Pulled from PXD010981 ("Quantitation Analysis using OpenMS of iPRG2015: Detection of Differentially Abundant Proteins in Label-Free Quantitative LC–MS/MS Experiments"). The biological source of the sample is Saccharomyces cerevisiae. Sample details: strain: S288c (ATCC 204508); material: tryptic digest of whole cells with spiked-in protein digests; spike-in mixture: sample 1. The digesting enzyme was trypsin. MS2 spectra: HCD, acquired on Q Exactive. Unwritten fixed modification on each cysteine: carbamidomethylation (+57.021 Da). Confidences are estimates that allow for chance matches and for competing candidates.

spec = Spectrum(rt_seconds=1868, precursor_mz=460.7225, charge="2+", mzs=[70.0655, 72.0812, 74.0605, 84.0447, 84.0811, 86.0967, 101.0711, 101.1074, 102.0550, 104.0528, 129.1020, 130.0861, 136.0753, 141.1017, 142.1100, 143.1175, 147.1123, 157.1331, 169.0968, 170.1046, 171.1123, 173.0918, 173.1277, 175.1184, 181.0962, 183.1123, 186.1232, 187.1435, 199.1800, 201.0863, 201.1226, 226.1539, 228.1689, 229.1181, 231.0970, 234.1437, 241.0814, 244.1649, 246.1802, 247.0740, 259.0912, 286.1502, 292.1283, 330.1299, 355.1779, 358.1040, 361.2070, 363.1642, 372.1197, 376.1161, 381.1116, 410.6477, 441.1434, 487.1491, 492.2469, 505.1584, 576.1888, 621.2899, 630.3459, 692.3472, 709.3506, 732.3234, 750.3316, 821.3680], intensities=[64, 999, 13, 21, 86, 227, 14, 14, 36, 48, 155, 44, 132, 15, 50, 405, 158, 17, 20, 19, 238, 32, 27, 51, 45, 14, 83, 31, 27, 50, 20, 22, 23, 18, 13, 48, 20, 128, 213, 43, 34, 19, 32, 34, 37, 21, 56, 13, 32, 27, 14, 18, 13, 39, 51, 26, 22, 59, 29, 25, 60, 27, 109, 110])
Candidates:
- VAEEMDVK, probability 99%
Modified residues: none | Mass error: -1.8 ppm | Intensity explained: 69% | Bonds covered: 7 of 7 | From protein: Pre-mRNA-splicing factor ATP-dependent RNA helicase PRP43 (PRP43, P53131) | Position in protein: 160-167 | Measured neutral mass: 919.430 Da | Residues the ladder does not order: none
Peak annotations: imm V 72.0812, imm E-H2O 84.0447, imm K-NH3 84.0811, imm K 101.1074, imm E 102.0550, imm M 104.0528, y1-H2O+ 129.1020, y1-NH3+ 130.0861, a2+ 143.1175, y1+ 147.1123, b2+ 171.1123, internal-AE-CO 173.0918, internal-AE 201.0863, y2-H2O+ 228.1689, internal-EE-CO 231.0970, internal-EE-H2O 241.0814, y2+ 246.1802, internal-MD 247.0740, internal-EE 259.0912, internal-AEE 330.1299, internal-EMD-H2O 358.1040, y3+ 361.2070, internal-EMD 376.1161, y4+ 492.2469, internal-EEMD 505.1584, y5+ 621.2899, y6-H2O+ 732.3234, y6+ 750.3316, y7+ 821.3680